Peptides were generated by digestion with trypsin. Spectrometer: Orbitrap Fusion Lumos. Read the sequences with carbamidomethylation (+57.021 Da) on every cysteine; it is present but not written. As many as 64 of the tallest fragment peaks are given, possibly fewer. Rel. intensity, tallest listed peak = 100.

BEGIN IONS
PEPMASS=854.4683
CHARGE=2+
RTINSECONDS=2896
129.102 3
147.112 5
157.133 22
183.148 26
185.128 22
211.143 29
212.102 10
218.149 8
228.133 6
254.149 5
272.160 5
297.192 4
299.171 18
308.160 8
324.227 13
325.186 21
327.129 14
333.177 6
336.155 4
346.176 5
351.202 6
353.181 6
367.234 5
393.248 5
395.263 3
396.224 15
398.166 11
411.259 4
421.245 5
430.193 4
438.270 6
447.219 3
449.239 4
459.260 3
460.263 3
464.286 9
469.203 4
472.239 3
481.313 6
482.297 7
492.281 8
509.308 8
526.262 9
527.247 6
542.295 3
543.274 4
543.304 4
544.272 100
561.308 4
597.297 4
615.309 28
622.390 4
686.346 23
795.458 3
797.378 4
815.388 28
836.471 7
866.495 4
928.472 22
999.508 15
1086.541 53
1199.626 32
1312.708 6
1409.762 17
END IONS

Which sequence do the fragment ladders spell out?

Neutral precursor mass: 1706.922 Da, from m/z 854.4683 at charge 2+.

Series: y; read from: C-terminus; start: water plus a proton (19.018):
y1 147.112: +128.094 = K
y2 218.149: +71.037 = A
y3 333.177: +115.028 = D
y4 447.219: +114.042 = N
y5 544.272: +97.053 = P
y6 615.309: +71.037 = A
y7 686.346: +71.037 = A
y8 815.388: +129.042 = E
y9 928.472: +113.084 = L/I
y10 999.508: +71.036 = A
y11 1086.541: +87.033 = S
y12 1199.626: +113.085 = L/I
y13 1312.708: +113.082 = L/I
y14 1409.762: +97.054 = P
Last y ion to whole peptide (MH+): 298.17 = a gap that this step does not resolve

For the b series, read from the N-terminus and start from a proton (1.007):
b2 185.128: +184.121 = possibly A + L/I (order not shown)
b3 299.171: +114.043 = N
b4 396.224: +97.053 = P
b5 509.308: +113.084 = L/I
b6 622.390: +113.082 = L/I

Reading, N- to C-terminus: [184.121]NPLLSALEAAPNDAK (unresolved stretches are given as masses). Any L could be I.

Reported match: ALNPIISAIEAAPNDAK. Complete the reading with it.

AL accounts for the 184.121 gap (calc. 184.121).
Its calculated mass is 1706.920 Da, and the precursor gives 1706.922.

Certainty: 99%
Identified fragments:
129.102 y1-H2O
147.112 y1
157.133 a2
183.148 PI-CO internal
185.128 b2
211.143 PI internal
212.102 NP internal
218.149 y2
228.133 LN internal
254.149 ISA-H2O internal
272.160 ISA internal
299.171 b3
324.227 PII internal
325.186 LNP internal
327.129 PND internal
333.177 y3
396.224 b4
398.166 APND internal
411.259 PIIS internal
430.193 y4-NH3
438.270 LNPI internal
447.219 y4
481.313 a5
482.297 PIISA internal
492.281 b5-NH3
509.308 b5
526.262 y5-H2O
527.247 y5-NH3
544.272 y5
597.297 y6-H2O
615.309 y6
622.390 b6
686.346 y7
797.378 y8-H2O
815.388 y8
928.472 y9
999.508 y10
1086.541 y11
1199.626 y12
1312.708 y13
1409.762 y14